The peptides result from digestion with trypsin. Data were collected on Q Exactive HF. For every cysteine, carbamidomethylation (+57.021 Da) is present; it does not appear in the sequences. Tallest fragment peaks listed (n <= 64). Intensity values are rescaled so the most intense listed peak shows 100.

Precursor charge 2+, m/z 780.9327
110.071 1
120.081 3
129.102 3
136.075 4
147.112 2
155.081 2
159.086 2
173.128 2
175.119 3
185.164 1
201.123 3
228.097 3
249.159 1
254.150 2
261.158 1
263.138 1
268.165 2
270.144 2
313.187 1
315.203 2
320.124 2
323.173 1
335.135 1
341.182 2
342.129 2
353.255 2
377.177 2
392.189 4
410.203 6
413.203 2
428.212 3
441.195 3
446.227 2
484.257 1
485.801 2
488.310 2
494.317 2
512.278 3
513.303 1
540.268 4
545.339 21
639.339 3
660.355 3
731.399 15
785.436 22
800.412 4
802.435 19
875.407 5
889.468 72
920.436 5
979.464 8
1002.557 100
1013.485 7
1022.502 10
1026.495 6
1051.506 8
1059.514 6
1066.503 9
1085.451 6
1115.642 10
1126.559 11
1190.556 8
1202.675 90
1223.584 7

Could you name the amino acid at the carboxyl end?
R = arginine.

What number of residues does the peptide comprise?
16 amino acid residues.

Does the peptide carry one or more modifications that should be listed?
No modification to report.

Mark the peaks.
y10 1002.557
y12 1202.675
y9 889.468
y5 545.339
y8 802.435
y7 731.399
y11 1115.642
y1 175.119
b5-H2O 428.212
b3-H2O 228.097
internal SI 201.123
y6 660.355
internal SI-CO 173.128
b4-H2O 341.182
b5 446.227
y4 488.310

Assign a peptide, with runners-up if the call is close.
ASSISIISAADGSLIR [firm]